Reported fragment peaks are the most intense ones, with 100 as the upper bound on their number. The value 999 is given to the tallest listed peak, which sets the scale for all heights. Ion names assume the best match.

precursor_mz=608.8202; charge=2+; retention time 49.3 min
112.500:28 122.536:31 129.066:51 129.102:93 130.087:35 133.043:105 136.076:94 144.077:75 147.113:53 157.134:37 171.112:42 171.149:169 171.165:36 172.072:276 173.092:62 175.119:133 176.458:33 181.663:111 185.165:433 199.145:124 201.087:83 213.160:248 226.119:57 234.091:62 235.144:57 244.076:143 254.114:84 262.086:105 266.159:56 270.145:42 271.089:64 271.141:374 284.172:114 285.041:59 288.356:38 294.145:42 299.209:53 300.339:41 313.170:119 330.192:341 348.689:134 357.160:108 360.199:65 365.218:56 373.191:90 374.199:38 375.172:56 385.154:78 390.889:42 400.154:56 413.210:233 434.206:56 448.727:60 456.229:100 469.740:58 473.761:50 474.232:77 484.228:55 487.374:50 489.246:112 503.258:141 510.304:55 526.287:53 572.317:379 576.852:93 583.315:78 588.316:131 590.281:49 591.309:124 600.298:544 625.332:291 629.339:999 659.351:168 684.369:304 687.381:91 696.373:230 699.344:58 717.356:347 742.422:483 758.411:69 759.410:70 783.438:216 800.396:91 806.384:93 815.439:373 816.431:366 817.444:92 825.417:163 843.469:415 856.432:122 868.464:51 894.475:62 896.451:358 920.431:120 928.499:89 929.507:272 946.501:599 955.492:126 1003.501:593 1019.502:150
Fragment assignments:
129.102 → y1-H2O
130.087 → y1-NH3
136.076 → Imm-Y
144.077 → a2
147.113 → y1
172.072 → b2
254.114 → b3-NH3
271.141 → b3
284.172 → y2
413.210 → y3
434.206 → b4
583.315 → y5
684.369 → y6
783.438 → y7
928.499 → y8-H2O
946.501 → y8
Candidate sequences:
1. NGVYVTGLEHK 99%
Formula: C54H85N15O17
Monoisotopic mass: 1215.6248 Da
Precursor mass error: +0.9 ppm
Explained intensity: 19%
Cleavages seen: 8 of 10
Protein match: Broad-specificity linear acyl-CoA dehydrogenase FadE5 (fadE15, O53158)
Protein positions: 248-258
Apparently also in the isolation window: IVC[Carbamidomethyl]TLGPATQR (2+), giving y1 175.119, b2 213.160, b3 373.191, y5 572.317, y6 629.339, y7 742.422, y8 843.469, y9 1003.501

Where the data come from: The analysed material came from Mycobacterium tuberculosis H37Rv. Protease used: trypsin. The instrument was Orbitrap Eclipse.